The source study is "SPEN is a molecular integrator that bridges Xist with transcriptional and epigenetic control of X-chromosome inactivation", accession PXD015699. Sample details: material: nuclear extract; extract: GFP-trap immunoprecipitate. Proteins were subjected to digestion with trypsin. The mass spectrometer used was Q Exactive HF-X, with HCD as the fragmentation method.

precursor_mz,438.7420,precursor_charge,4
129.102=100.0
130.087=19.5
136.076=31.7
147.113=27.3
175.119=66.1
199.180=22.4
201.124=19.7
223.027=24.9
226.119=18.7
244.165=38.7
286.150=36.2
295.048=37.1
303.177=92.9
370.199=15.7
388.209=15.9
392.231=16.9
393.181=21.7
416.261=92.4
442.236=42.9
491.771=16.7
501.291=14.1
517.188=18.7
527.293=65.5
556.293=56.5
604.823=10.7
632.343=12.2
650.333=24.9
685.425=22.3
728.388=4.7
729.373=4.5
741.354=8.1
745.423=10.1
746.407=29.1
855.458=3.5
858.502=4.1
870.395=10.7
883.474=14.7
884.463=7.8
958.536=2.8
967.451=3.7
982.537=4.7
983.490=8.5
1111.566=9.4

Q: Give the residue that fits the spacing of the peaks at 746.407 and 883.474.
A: The residue mass of histidine (H) is 137.059, which matches the gap of 137.067.

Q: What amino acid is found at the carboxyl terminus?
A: It is arginine (R).

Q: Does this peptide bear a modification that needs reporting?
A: Nope.

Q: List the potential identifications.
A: KIEEVFHVEPQLQR [0.99]

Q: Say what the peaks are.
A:
- 175.119: y1
- 226.119: int(PQ)
- 286.150: y2-NH3
- 303.177: y2
- 416.261: y3
- 442.236: b7++
- 491.771: b8++
- 527.293: y4-NH3
- 556.293: b9++
- 604.823: b10++
- 728.388: b6-H2O
- 729.373: b6-NH3
- 746.407: b6
- 883.474: b7
- 982.537: b8
- 1111.566: b9

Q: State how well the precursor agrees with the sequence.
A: With a calculated m/z of 438.7414, the error comes to +1.3 ppm.

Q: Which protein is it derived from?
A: E3 ubiquitin-protein ligase UHRF1 (Uhrf1, Q8VDF2), residues 31 to 44.